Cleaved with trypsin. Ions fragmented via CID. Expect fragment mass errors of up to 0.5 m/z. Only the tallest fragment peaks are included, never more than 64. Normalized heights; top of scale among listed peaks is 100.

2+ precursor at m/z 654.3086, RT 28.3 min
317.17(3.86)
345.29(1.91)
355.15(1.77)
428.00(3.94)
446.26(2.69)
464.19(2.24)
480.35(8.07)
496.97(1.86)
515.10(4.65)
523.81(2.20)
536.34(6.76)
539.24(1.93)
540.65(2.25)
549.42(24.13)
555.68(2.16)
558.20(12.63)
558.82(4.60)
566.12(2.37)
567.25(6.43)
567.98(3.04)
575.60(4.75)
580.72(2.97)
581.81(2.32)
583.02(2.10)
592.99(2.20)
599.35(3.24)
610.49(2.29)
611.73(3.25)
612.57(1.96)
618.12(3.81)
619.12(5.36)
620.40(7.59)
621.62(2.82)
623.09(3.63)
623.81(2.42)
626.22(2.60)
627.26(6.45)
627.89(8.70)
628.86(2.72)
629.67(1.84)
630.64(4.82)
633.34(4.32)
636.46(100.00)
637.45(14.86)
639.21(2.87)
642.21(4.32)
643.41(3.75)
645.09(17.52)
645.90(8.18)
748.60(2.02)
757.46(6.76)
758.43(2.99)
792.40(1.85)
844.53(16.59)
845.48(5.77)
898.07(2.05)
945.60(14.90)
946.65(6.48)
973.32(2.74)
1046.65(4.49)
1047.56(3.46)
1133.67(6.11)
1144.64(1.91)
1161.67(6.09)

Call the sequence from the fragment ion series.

The precursor's neutral mass is 1306.603 Da, given m/z 654.3086 and charge 2+.

y ions, from the C-terminus, starting at water plus a proton (19.018):
y(n) 480.35: +461.33 = a gap that this step does not resolve
y(n) 643.41: +163.06 = Y
y(n) 757.46: +114.05 = N
y(n) 844.53: +87.07 = S
y(n) 945.60: +101.07 = T
y(n) 1046.65: +101.05 = T
y(n) 1133.67: +87.02 = S
From: last y ion; to: whole peptide (MH+); difference: 173.94 = possibly A + C, or S + S (order not shown)

Reading, N- to C-terminus: [gap 173.94]STTSNY[gap 461.33] (unresolved stretches are given as masses).

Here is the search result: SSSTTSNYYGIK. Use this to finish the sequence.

- SS: calculated 174.064, observed 173.94
- YGIK: calculated 461.264, observed 461.33
Calculated mass 1306.604 Da; observed 1306.603 Da.

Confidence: 0.99
Ions assigned:
* 345.29 = b4-H2O
* 446.26 = b5-H2O
* 480.35 = y4
* 643.41 = y5
* 645.09 = precursor-H2O++
* 757.46 = y6
* 758.43 = y6 M+1
* 844.53 = y7
* 845.48 = y7 M+1
* 945.60 = y8
* 946.65 = y8 M+1
* 1046.65 = y9
* 1047.56 = y9 M+1
* 1133.67 = y10
* 1144.64 = b11-NH3
* 1161.67 = b11